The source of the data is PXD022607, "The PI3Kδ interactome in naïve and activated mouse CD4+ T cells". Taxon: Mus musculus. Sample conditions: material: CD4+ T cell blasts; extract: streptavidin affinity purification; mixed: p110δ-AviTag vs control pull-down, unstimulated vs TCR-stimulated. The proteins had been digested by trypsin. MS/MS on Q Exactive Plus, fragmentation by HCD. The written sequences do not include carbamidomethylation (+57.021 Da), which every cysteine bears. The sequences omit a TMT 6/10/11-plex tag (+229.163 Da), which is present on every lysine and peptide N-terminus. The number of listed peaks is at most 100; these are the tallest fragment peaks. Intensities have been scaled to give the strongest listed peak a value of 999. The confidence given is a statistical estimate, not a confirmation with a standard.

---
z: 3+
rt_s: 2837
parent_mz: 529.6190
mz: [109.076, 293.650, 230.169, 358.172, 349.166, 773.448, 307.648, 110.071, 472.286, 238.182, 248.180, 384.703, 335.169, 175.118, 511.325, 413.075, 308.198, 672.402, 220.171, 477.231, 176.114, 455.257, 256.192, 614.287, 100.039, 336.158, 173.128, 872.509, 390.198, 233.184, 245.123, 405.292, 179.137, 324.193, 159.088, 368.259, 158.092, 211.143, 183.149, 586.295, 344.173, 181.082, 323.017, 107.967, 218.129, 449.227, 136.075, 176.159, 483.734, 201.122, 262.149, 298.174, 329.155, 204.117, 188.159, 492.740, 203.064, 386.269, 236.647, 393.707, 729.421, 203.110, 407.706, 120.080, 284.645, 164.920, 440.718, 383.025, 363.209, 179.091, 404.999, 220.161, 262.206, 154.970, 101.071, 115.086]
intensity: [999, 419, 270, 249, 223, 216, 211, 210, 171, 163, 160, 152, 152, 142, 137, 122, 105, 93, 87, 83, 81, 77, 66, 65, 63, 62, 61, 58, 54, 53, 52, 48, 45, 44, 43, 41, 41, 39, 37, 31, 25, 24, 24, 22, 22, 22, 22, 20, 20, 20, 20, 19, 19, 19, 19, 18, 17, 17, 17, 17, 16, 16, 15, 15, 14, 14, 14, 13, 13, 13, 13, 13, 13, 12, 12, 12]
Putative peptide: CSHTVTSLPLSR
ID confidence: very high
PTMs: only the fixed ones; Error: -6.1 ppm; Backbone bonds with an ion: 9 of 11; From protein: Serine/threonine-protein kinase VRK3 (Vrk3, Q8K3G5); Residues: 65-76; Neutral mass: 1585.835 Da
Peak identities:
230.169 tag ion
358.172 b(4)(2+)
349.166 b(4)-H2O(2+)
773.448 y(7)
307.648 b(3)(2+)
110.071 imm H
472.286 y(4)
175.118 y(1)
672.402 y(6)
477.231 b(2)
455.257 y(4)-NH3
614.287 b(3)
872.509 y(8)
390.198 b(1)
245.123 y(2)-NH3
158.092 y(1)-NH3
586.295 a(3)
449.227 b(6)-H2O(2+)
262.149 y(2)
298.174 internal-SLP
492.740 b(7)-H2O(2+)
236.647 y(4)(2+)
407.706 b(5)(2+)